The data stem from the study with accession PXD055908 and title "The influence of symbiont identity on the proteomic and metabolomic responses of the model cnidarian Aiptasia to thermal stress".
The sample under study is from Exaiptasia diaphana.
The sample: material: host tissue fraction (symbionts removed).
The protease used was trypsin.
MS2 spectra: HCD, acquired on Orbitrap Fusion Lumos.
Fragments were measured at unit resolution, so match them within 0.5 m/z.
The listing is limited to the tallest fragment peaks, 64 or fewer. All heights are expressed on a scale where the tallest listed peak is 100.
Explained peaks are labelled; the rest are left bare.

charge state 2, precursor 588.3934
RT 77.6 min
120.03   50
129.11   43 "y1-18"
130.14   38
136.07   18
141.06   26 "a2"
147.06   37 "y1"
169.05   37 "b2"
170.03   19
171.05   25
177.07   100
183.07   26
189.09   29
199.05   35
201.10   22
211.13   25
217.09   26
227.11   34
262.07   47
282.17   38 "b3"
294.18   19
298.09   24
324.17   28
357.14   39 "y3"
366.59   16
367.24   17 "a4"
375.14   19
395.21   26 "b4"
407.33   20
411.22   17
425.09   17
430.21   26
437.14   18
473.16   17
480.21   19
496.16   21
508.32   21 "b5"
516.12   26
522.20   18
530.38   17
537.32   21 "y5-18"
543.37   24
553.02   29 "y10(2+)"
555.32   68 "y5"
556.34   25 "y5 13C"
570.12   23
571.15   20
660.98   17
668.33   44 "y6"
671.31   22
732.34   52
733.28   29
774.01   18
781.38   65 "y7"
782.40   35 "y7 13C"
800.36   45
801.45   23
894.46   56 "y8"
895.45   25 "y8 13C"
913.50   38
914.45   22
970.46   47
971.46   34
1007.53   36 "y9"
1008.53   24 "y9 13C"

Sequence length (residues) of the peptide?
It contains 11 residues.

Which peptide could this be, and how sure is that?
APLLLIPTPLK, 0.99

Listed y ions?
y1, y3, y5, y6, y7, y8, y9 and y10.